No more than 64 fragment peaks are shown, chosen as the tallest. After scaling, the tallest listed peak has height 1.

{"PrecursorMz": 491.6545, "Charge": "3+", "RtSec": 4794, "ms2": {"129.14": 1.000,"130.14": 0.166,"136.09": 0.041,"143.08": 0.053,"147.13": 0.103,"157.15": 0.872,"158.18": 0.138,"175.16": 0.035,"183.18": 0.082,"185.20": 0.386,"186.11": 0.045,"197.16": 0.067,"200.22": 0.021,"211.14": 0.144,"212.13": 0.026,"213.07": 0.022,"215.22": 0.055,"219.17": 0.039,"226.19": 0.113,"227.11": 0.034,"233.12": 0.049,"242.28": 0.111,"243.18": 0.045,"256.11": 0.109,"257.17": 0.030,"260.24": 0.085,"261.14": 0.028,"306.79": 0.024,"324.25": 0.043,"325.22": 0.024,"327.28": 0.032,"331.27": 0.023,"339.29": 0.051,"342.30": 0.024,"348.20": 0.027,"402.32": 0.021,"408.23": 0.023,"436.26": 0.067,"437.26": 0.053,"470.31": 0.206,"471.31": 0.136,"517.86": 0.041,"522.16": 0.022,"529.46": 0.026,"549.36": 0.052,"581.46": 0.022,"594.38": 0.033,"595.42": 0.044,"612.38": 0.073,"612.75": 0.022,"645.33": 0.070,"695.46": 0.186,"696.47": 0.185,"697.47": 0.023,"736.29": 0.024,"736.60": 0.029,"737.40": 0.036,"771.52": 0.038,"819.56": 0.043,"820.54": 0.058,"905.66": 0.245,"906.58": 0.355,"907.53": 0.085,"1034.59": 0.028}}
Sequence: ALAAIKPLPQPLLK
Confidence: 0.99
Alternative assignments: n/a
Modified residues: none | Precursor error: -5.0 ppm | Matched intensity: 53% | Cleavages seen: 8 of 13 | Protein match: Letm1 RBD domain-containing protein (AB1Y20_000829, A0AB34KA93) | Location: 197-210 | Taxon: Prymnesium parvum | Residues whose order the peaks leave open: A1-L2, I5-K6, P7-L8, P9-Q10, P11-L12
Assignments: 129.14 (y1-H2O), 147.13 (y1), 157.15 (a2), 185.20 (b2), 242.28 (y2-H2O), 256.11 (b3), 260.24 (y2), 327.28 (b4), 348.20 (y6++), 470.31 (y4), 695.46 (y6), 905.66 (y8)

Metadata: In terms of species, the sample is from Prymnesium parvum. Experimental condition: strain: 12B1; material: lyophilized cell pellet; extract: tryptic peptides (urea/SDS lysate). Digestion was done with trypsin. Fragmentation was carried out by HCD, with Orbitrap Fusion as the instrument. Expect fragment mass errors of up to 0.5 m/z.